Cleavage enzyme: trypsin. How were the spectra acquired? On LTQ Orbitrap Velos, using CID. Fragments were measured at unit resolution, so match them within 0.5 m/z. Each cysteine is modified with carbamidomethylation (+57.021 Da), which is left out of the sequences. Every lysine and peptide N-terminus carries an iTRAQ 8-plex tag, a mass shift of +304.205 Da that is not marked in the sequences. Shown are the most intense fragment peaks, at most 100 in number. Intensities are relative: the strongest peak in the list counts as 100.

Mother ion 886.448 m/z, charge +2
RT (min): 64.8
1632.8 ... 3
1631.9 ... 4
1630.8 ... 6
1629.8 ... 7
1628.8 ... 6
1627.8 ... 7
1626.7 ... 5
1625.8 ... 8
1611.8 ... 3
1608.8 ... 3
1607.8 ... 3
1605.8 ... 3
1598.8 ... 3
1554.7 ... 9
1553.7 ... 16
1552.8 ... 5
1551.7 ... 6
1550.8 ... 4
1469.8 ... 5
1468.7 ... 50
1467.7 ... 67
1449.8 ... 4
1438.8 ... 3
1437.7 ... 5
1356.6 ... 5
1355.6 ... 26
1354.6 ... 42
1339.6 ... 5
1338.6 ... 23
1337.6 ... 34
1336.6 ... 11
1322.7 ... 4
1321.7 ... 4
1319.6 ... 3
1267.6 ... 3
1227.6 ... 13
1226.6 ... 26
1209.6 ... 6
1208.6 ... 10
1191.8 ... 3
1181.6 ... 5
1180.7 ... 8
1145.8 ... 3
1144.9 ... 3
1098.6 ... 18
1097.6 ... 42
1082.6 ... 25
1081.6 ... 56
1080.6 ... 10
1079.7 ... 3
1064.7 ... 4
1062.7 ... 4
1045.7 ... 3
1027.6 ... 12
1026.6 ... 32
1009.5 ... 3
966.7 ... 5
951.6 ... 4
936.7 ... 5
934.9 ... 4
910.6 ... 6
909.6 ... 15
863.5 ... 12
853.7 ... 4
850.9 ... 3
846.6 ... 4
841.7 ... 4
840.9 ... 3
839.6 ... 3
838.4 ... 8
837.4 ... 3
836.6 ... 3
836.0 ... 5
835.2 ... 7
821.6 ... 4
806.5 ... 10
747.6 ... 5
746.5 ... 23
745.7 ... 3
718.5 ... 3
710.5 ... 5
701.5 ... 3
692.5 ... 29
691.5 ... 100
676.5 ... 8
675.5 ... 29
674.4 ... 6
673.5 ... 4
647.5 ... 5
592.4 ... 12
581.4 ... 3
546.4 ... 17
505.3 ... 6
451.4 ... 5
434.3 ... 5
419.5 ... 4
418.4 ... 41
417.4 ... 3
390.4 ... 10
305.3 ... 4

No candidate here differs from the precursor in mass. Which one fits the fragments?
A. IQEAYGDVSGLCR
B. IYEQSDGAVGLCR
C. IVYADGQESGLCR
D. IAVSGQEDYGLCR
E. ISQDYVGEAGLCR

A.

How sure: 99%
Ion assignments:
691.5 → y6
1081.6 → b7
1097.6 → y10
1354.6 → y12
418.4 → b1
1026.6 → y9
692.5 → y6 iso1
675.5 → b3
1355.6 → y12 iso1
1226.6 → y11
1082.6 → b7 iso1
746.5 → b4
1098.6 → y10 iso1
546.4 → b2
909.6 → b5
1227.6 → y11 iso1
1027.6 → y9 iso1
592.4 → y5
863.5 → y8
1336.6 → y12-H2O
1080.6 → y10-NH3
1208.6 → y11-H2O
806.5 → y7
390.4 → a1
1180.7 → b8
676.5 → b3 iso1
674.4 → y6-NH3
505.3 → y4
910.6 → b5 iso1
966.7 → b6
747.6 → b4 iso1
1181.6 → b8 iso1
647.5 → a3
846.6 → y8-NH3
419.5 → b1 iso1
673.5 → y6-H2O
1267.6 → b9
1009.5 → y9-NH3
718.5 → a4